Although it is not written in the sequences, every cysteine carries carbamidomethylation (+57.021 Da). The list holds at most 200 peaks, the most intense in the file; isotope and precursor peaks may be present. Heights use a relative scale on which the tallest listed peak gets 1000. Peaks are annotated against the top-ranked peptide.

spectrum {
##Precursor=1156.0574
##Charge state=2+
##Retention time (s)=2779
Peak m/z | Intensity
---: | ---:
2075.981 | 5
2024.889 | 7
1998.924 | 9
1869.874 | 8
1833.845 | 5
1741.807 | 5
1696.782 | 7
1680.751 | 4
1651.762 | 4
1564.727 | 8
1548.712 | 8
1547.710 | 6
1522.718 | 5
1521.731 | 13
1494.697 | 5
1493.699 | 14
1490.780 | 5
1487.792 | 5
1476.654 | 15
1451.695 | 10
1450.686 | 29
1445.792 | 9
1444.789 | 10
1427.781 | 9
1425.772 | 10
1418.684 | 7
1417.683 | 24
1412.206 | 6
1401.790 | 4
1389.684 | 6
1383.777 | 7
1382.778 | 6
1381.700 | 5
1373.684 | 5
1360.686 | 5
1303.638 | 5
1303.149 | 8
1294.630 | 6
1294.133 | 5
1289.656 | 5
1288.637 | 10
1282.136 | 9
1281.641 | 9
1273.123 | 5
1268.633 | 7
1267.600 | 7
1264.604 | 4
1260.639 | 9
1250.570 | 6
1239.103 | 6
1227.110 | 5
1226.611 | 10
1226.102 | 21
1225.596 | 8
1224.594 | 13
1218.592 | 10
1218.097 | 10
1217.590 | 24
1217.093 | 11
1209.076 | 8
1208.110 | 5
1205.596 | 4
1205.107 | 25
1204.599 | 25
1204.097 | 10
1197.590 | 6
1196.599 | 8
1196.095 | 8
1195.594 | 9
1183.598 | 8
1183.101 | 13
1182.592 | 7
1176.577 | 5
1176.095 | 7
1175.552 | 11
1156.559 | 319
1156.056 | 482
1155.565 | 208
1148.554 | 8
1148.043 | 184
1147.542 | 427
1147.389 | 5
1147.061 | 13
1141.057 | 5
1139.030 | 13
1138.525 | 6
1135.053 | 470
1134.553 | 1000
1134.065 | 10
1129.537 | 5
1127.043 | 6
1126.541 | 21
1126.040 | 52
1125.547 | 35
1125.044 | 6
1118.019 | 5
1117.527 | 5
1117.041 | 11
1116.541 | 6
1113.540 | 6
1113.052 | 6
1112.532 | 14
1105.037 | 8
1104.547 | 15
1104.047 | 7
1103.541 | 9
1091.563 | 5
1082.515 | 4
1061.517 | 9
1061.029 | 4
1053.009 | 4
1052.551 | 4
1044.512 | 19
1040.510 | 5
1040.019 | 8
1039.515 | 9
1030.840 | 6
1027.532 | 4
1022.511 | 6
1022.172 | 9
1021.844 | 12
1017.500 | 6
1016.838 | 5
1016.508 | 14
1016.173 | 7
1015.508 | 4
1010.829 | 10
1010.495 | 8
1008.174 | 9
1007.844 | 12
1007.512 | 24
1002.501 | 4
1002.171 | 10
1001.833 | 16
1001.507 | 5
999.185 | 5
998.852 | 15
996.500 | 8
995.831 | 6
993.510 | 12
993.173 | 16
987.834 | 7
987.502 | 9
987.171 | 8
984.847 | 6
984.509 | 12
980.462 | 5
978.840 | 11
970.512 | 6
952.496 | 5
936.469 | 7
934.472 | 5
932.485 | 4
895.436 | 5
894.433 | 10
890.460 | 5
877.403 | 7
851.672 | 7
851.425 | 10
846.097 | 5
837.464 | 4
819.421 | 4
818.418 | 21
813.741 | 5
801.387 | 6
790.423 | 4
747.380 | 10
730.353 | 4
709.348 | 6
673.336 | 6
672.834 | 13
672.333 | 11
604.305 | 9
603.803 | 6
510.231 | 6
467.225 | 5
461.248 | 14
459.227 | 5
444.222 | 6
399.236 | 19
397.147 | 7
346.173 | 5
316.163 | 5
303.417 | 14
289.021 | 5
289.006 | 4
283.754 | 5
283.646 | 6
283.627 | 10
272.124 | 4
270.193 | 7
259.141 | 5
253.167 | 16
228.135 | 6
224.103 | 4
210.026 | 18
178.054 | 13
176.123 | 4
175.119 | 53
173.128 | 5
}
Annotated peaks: y(1) = 175.119 | y(1)+i = 176.123 | b(2)-17 = 253.167 | y(2)-17 = 259.141 | b(2) = 270.193 | y(3)-17 = 316.163 | b(3) = 399.236 | y(5)-17 = 444.222 | y(5) = 461.248 | b(12)^2 = 709.348 | b(6)-17 = 730.353 | b(6) = 747.380 | a(7) = 790.423 | b(7)-17 = 801.387 | b(7) = 818.418 | b(7)+i = 819.421 | y(8)-17 = 877.403 | y(8) = 894.433 | y(8)+i = 895.436 | b(9) = 1044.512 | prec-18^2 = 1147.061 | prec-17^2 = 1147.542 | prec-17^2+i = 1148.043 | prec-17^2+2i = 1148.554 | prec^2 = 1156.056 | prec^2+i = 1156.559 | b(10) = 1175.552 | y(11)-17 = 1250.570 | a(11) = 1260.639 | y(11) = 1267.600 | b(11) = 1288.637 | a(12) = 1389.684 | b(12) = 1417.683 | b(12)+i = 1418.684 | y(13) = 1493.699 | y(13)+i = 1494.697 | y(14)-17 = 1547.710 | b(13) = 1548.712 | y(14) = 1564.727 | b(15)-17 = 1833.845 | y(18)-17 = 2024.889
Candidate: LREQGYAPEMIEMMK(carb)GAGTR
Confidence: low, 40%
Observed mass: 2310.100 Da

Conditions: The sample originates from Candidatus Nitrospira inopinata. Cells lysed in urea/thiourea, reduced with DTT, alkylated with iodoacetamide, trypsin digested, desalted on C18 ZipTips; nanoLC-MS on Q Exactive HF, Orbitrap MS 350-1550 m/z at 120,000 resolution. Peptides were generated by digestion with trypsin. Precursors were fragmented using HCD; instrument: Q Exactive HF.